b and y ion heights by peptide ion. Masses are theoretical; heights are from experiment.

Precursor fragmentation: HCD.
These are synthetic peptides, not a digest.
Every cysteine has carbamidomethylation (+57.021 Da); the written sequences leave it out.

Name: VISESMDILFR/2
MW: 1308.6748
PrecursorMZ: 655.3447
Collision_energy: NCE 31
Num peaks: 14
175.119 5 y1
213.160 18 b2
300.192 3 b3
322.187 4 y2
429.234 1 b4
435.271 6 y3
548.355 12 y4
605.810 1 y10++
663.382 8 y5
794.423 9 y6
881.455 26 y7
1010.498 11 y8
1097.530 100 y9
1210.614 4 y10

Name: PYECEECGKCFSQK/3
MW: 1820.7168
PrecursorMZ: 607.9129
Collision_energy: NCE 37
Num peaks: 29
147.113 77 y1
261.123 100 b2
275.171 24 y2
335.155 1 y5++
362.203 71 y3
390.166 59 b3
399.202 2 y6++
427.713 3 y7++
507.728 18 y8++
509.272 42 y4
550.197 35 b4
572.250 7 y9++
636.771 9 y10++
657.233 7 b10++
669.302 89 y5
679.239 27 b5
716.786 47 y11++
781.308 19 y12++
797.397 16 y6
808.282 15 b6
854.419 56 y7
862.839 15 y13++
968.312 6 b7
1014.450 52 y8
1025.334 6 b8
1143.492 31 y9
1153.429 5 b9
1272.535 19 y10
1432.565 13 y11

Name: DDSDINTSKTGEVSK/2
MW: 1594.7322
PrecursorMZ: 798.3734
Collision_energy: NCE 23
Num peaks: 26
147.113 4 y1
231.061 4 b2
234.145 25 y2
333.213 16 y3
433.120 24 b4
519.277 5 y5
525.775 4 y10++
546.204 14 b5
582.317 34 y11++
620.325 15 y6
639.830 13 y12++
660.247 4 b6
683.346 100 y13++
725.321 3 b14++
740.860 59 y14++
748.420 5 y7
761.295 10 b7
835.452 18 y8
848.327 4 b8
936.500 13 y9
976.422 3 b9
1050.543 39 y10
1163.627 3 y11
1263.534 10 b12
1362.602 11 b13
1449.634 4 b14

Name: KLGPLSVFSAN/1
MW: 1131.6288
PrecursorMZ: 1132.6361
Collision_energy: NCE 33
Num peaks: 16
133.061 5 y1
204.098 5 y2
291.130 7 y3
299.208 9 b3
396.261 5 b4
438.198 20 y4
509.345 46 b5
537.267 6 y5
596.377 43 b6
695.445 100 b7
834.436 18 y8
842.513 72 b8
891.457 24 y9
929.545 33 b9
1000.583 65 b10
1004.541 8 y10

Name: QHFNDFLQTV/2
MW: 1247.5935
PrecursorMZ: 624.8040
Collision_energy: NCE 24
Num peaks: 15
118.086 9 y1
219.134 100 y2
266.125 5 b2
347.193 21 y3
395.169 11 b6++
413.193 4 b3
451.711 27 b7++
515.741 27 b8++
527.236 3 b4
566.265 30 b9++
642.263 8 b5
789.331 60 b6
902.416 79 b7
1030.474 91 b8
1131.522 5 b9

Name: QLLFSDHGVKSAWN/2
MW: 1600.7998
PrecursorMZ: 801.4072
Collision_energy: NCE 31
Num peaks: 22
133.061 11 y1
242.150 100 b2
319.140 65 y2
355.234 70 b3
550.760 8 y10++
605.304 38 y5
624.294 28 y11++
642.341 10 b12++
680.836 45 y12++
704.361 22 b6
735.380 12 b13++
737.378 10 y13++
761.394 28 y7
841.420 21 b7
898.442 54 b8
898.453 54 y8
997.510 28 b9
1013.480 10 y9
1100.512 60 y10
1247.580 44 y11
1283.674 27 b12
1360.664 26 y12

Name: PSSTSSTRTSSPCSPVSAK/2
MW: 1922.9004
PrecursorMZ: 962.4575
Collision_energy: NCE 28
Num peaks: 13
218.150 13 y2
305.182 100 y3
501.303 75 y5
588.335 15 y6
810.370 42 b16++
845.419 84 y8
853.886 56 b17++
870.415 26 y17++
889.405 65 b18++
913.931 20 y18++
1079.496 71 b11
1423.612 18 b14
1619.733 19 b16

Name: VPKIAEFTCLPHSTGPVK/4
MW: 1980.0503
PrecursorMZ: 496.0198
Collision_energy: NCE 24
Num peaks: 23
147.113 3 y1
319.697 1 b6++
393.231 2 b7++
399.541 2 y11+++
411.727 2 y8++
448.564 2 y12+++
468.269 4 y9++
523.771 1 b9++
548.284 9 y10++
579.299 2 b16+++
580.313 1 b10++
588.335 2 y6
595.650 8 y16+++
598.808 11 y11++
628.001 100 y17+++
628.839 1 b11++
638.387 5 b6
672.342 8 y12++
736.864 2 y13++
772.382 3 y14++
819.919 3 b15++
822.447 5 y8
828.924 9 y15++

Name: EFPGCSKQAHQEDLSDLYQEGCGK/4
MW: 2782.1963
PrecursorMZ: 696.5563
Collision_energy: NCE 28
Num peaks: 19
147.113 11 y1
204.134 15 y2
277.118 9 b2
339.647 12 y6++
364.165 5 y3
421.179 67 y7++
421.186 67 y4
477.721 7 y8++
550.229 66 y5
678.288 77 y6
700.307 6 b12++
814.362 10 b14++
836.369 8 y22+++
841.351 44 y7
915.392 100 b16++
954.435 9 y8
971.934 43 b17++
1053.465 7 b18++
1053.481 7 y18++

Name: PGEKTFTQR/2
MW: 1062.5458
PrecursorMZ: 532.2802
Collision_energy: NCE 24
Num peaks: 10
175.119 19 y1
284.124 70 b3
390.722 18 y6++
412.219 48 b4
483.754 53 y8++
551.294 40 y4
652.341 100 y5
780.436 43 y6
909.479 14 y7
966.500 18 y8